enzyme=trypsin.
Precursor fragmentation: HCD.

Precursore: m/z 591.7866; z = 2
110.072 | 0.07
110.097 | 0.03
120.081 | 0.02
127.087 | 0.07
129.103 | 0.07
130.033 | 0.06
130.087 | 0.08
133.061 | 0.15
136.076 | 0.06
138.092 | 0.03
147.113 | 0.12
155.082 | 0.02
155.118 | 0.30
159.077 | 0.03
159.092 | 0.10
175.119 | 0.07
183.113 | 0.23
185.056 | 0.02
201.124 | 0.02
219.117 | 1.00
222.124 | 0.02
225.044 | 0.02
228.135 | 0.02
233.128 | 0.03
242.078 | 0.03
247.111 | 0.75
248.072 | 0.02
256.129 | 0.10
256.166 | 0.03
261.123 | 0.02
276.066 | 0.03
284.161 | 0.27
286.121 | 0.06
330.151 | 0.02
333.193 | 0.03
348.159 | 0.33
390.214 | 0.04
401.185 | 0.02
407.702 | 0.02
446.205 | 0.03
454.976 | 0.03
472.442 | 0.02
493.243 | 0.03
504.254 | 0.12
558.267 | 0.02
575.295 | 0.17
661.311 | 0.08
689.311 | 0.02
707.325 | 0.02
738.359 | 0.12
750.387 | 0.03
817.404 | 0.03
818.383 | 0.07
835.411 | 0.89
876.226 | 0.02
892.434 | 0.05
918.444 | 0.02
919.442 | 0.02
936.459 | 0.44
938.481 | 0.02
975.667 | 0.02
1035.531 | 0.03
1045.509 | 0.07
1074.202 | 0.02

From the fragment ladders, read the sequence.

The uncharged mass of the precursor at m/z 591.7866 (2+) is 1181.559 Da.

y series read C-terminus first; origin at water plus a proton (19.018):
y1 147.113: +128.095 = K
y2 333.193: +186.080 = W
y3 390.214: +57.021 = G
y4 504.254: +114.040 = N
y5 575.295: +71.041 = A
y6 738.359: +163.064 = Y
y7 835.411: +97.052 = P
y8 936.459: +101.048 = T
y9 1035.531: +99.072 = V
Last y ion to MH+: 147.03 = M(+15.99)

b ions in order from the N-terminus, measured from a proton (1.007):
b2 247.111: +246.104 = maybe M(+15.99) + V; order not shown
b3 348.159: +101.048 = T

The peptide that matches is M[Oxidation]VTPYANGWK, with a calculated mass of 1181.554 Da.

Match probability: 0.99
Identified fragments: y1-H2O (129.103); y1-NH3 (130.087); imm Y (136.076); y1 (147.113); imm W (159.092); b2-CH4SO (183.113); internal VT (201.124); a2 (219.117); internal PY-CO (233.128); b2 (247.111); internal PY (261.123); b3-CH4SO (284.161); b3-H2O (330.151); y2 (333.193); b3 (348.159); y3 (390.214); internal PYAN (446.205); y4 (504.254); y5-NH3 (558.267); y5 (575.295); y6 (738.359); y7-NH3 (818.383); y7 (835.411); y8-H2O (918.444); y8-H2O iso1 (919.442); y8 (936.459); y9 (1035.531)